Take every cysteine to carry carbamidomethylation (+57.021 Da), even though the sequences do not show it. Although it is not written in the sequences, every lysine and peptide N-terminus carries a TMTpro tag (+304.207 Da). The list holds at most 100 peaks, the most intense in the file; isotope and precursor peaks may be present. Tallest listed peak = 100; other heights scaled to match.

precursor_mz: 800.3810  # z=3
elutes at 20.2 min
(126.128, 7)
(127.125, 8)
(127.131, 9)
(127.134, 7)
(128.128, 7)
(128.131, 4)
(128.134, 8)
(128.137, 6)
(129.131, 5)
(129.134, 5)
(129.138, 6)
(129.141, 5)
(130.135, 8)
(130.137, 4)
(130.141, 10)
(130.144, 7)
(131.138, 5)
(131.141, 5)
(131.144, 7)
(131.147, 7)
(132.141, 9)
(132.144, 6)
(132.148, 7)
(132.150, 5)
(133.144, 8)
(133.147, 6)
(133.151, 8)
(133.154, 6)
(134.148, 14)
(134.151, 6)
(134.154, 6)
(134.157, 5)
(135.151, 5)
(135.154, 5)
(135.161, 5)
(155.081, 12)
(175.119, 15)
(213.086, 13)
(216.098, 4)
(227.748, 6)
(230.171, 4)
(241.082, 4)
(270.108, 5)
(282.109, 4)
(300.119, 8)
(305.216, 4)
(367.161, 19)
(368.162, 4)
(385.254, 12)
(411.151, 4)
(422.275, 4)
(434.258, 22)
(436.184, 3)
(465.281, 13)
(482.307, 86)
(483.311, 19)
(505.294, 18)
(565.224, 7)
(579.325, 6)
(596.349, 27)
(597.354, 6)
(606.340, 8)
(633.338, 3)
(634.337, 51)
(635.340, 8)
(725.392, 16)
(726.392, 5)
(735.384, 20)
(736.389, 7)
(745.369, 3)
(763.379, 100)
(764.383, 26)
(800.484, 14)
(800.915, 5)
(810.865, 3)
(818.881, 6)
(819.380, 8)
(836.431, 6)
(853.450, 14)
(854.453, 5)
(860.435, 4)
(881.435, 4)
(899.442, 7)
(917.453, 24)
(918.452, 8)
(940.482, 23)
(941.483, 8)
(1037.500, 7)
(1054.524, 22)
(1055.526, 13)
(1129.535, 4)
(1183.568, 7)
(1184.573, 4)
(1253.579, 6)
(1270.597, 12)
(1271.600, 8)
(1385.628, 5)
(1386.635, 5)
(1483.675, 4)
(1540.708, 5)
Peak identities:
175.119	y1 +R
385.254	y3 +PL
482.307	y4 +P
596.349	y5 +N
725.392	y6 +E
853.450	y7 +Q
940.482	y8 +S
1054.524	y9 +N
1183.568	y10 +E
1270.597	y11 +S
1385.628	y12 +D
818.881	y15 2+ +PGP
434.258	b1 +E
505.294	b2 +A
634.337	b3 +E
763.379	b4 +E
860.435	b5 +P
917.453	b6 +G
1129.535	b8 +PD
465.281	y4-NH3
579.325	y5-NH3
836.431	y7-NH3
1037.500	y9-NH3
1253.579	y11-NH3
745.369	b4-H2O
899.442	b6-H2O
606.340	a3
735.384	a4
155.081	internal-PG
213.086	internal-PD
216.098	internal-SQ
270.108	internal-GPD
282.109	internal-PDS-H2O
300.119	internal-PDS
367.161	internal-PGPD
305.216	intact tag
126.128	reporter ion
127.125	reporter ion
127.131	reporter ion
127.134	reporter ion
128.128	reporter ion
128.131	reporter ion
128.134	reporter ion
128.137	reporter ion
129.131	reporter ion
129.134	reporter ion
129.138	reporter ion
129.141	reporter ion
130.135	reporter ion
130.137	reporter ion
130.141	reporter ion
130.144	reporter ion
131.138	reporter ion
131.141	reporter ion
131.144	reporter ion
131.147	reporter ion
132.141	reporter ion
132.144	reporter ion
132.148	reporter ion
132.150	reporter ion
133.144	reporter ion
133.147	reporter ion
133.151	reporter ion
133.154	reporter ion
134.148	reporter ion
134.151	reporter ion
134.154	reporter ion
134.157	reporter ion
135.151	reporter ion
135.154	reporter ion
135.161	reporter ion
368.162	internal-PGPD 13C
483.311	y4 13C
597.354	y5 13C
635.340	b3 13C
726.392	y6 13C
736.389	a4 13C
764.383	b4 13C
819.380	y15 2+ 13C
854.453	y7 13C
918.452	b6 13C
941.483	y8 13C
1055.526	y9 13C
1184.573	y10 13C
1271.600	y11 13C
1386.635	y12 13C
Match: EAEEPGPDSENSQENPPLR (near certain)
Formula: C93[13C]7H156N26[15N]2O40; Theoretical neutral mass: 2398.1209 Da; Precursor mass error: +0.1 ppm; Share of listed intensity explained: 93%; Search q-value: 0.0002; Source protein: MAP kinase-activating death domain protein (MADD, Q8WXG6); Location: 681-699; Protein's organism: Homo sapiens; Residues the ladder does not order: P17-L18

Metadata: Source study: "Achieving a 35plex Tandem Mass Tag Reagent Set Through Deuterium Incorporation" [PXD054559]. The sample was sourced from Homo sapiens. Recorded for this sample: material: cells. The proteins underwent trypsin digestion. The experiment used HCD for fragmentation.